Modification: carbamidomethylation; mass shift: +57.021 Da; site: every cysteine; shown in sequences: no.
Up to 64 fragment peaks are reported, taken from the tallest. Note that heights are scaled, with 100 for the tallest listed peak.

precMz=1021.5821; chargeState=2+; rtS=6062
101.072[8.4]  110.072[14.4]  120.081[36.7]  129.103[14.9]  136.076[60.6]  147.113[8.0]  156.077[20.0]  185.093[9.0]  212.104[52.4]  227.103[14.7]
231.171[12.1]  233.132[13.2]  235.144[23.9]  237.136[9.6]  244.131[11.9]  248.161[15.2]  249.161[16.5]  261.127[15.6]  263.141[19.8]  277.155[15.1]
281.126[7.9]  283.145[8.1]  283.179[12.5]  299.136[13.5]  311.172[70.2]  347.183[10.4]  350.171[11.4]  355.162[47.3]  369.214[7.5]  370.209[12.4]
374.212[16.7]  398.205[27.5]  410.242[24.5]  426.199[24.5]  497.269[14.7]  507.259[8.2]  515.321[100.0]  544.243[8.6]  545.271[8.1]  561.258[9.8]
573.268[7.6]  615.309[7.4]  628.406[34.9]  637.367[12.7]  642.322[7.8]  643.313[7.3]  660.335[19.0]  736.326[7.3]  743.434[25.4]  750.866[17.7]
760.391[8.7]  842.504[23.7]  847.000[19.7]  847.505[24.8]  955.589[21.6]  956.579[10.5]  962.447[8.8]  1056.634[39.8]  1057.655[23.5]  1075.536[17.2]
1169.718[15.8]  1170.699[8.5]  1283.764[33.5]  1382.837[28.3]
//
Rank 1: VYSPNVVNLTLVDLPGLTK
Conf.: firm
Close rivals: -
Elemental formula: C94H156N22O28
Error: +1.8 ppm
Intensity explained: 62%
Cleavage: one end was not made by the enzyme
Fragment assignments: 147.113: y1 | 248.161: y2 | 515.321: y5 | 628.406: y6 | 743.434: y7 | 842.504: y8 | 955.589: y9 | 1056.634: y10 | 1169.718: y11 | 1283.764: y12 | 1382.837: y13 | 847.000: y16^2 | 263.141: b2 | 350.171: b3 | 660.335: b6 | 129.103: y1-H2O | 544.243: b5-NH3 | 642.322: b6-H2O | 643.313: b6-NH3 | 235.144: a2 | 185.093: int(SP) | 212.104: int(PN) | 281.126: int(SPN-H2O) | 299.136: int(SPN) | 311.172: int(PNV) | 369.214: int(PGLT) | 398.205: int(SPNV) | 410.242: int(PNVV) | 637.367: int(PNVVNL) | 136.076: imm. Y | 847.505: y16^2+i

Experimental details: The sample was prepared from Marchantia polymorpha. Protease for the digest: trypsin. Spectra were acquired by HCD fragmentation; the instrument was Q Exactive.